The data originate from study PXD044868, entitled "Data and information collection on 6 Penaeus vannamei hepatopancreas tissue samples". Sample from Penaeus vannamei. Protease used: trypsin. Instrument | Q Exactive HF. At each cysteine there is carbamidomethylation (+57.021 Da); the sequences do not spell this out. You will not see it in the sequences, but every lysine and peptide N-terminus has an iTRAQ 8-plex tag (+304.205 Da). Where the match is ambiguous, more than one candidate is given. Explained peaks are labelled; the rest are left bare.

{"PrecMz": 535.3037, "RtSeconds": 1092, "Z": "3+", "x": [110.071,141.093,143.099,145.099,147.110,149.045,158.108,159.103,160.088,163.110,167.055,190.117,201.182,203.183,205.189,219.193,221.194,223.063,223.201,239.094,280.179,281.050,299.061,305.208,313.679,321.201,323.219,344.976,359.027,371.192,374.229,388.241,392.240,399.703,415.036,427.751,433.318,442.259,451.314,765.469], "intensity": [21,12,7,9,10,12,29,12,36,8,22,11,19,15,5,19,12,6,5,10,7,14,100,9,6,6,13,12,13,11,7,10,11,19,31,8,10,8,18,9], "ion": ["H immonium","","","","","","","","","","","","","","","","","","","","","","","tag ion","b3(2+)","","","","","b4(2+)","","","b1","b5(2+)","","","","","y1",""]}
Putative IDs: {"SPHDGLNQK": 0.80, "other": 0.20}
Precursor neutral mass: 1602.889 Da